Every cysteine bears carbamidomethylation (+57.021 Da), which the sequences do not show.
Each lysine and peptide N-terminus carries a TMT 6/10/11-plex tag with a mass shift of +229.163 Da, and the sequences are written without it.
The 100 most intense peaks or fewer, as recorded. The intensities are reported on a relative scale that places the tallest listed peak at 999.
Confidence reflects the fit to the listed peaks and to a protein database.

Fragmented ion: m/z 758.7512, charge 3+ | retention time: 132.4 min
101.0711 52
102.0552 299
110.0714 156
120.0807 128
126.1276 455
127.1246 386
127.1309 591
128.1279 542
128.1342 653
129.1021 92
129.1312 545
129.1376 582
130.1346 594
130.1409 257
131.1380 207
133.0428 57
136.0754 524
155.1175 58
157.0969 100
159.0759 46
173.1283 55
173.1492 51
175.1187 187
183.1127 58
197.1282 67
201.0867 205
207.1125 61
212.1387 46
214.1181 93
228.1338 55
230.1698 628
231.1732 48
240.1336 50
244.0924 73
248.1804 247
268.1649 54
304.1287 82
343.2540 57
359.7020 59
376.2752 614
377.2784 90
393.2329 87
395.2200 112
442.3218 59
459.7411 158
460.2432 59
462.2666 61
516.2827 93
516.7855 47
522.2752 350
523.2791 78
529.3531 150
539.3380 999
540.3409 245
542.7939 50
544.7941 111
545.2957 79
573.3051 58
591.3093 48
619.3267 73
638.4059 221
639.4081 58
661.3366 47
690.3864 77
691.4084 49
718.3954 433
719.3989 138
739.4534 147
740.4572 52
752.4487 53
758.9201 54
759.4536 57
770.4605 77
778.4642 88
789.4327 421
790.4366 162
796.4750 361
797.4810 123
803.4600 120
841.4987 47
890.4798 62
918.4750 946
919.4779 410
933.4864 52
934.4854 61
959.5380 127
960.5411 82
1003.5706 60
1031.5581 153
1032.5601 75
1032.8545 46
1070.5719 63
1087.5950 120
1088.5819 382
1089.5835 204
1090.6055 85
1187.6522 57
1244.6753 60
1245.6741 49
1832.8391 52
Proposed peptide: YEPVAEIGVGAYGTVYK
Posterior probability: 0.99
Modified residues: only the fixed ones
Mass error: -1.4 ppm
Backbone bonds with an ion: 16 of 16
Measured neutral mass: 2273.232 Da
Stretches of unproven order: none
What each peak is: 376.2752 is y1+; 539.3380 is y2+; 638.4059 is y3+; 739.4534 is y4+; 796.4750 is y5+; 959.5380 is y6+; 1087.5950 is y8+; 393.2329 is b1+; 522.2752 is b2+; 619.3267 is b3+; 718.3954 is b4+; 789.4327 is b5+; 918.4750 is b6+; 1031.5581 is b7+; 1088.5819 is b8+; 1187.6522 is b9+; 1244.6753 is b10+; 778.4642 is y5-H2O+; 1070.5719 is b8-H2O+; 890.4798 is a6+; 1003.5706 is a7+; 129.1021 is internal-GV-CO; 157.0969 is internal-GV; 159.0759 is internal-GT; 197.1282 is internal-PV; 201.0867 is internal-AE; 214.1181 is internal-GVG; 228.1338 is internal-VGA; 268.1649 is internal-PVA; 102.0552 is immonium E; 136.0754 is immonium Y; 230.1698 is tag ion; 126.1276 is reporter ion; 127.1246 is reporter ion; 127.1309 is reporter ion; 128.1279 is reporter ion; 128.1342 is reporter ion; 129.1312 is reporter ion; 129.1376 is reporter ion; 130.1346 is reporter ion; 130.1409 is reporter ion; 131.1380 is reporter ion; 231.1732 is tag ion isotope; 377.2784 is y1+ isotope; 523.2791 is b2+ isotope; 540.3409 is y2+ isotope; 639.4081 is y3+ isotope; 719.3989 is b4+ isotope; 740.4572 is y4+ isotope; 790.4366 is b5+ isotope; 797.4810 is y5+ isotope; 919.4779 is b6+ isotope; 960.5411 is y6+ isotope; 1032.5601 is b7+ isotope; 1089.5835 is b8+ isotope; 1245.6741 is b10+ isotope

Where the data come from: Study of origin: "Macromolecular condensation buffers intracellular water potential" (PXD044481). Sample species: Mus musculus. Sample conditions: material: primary lung fibroblasts; tmt channels: control, hypoosmotic, hyperosmotic, low temperature, high temperature (duplicates) mixed in one run. Proteins were digested with trypsin. The measurements used Q Exactive as the mass spectrometer and HCD for fragmentation.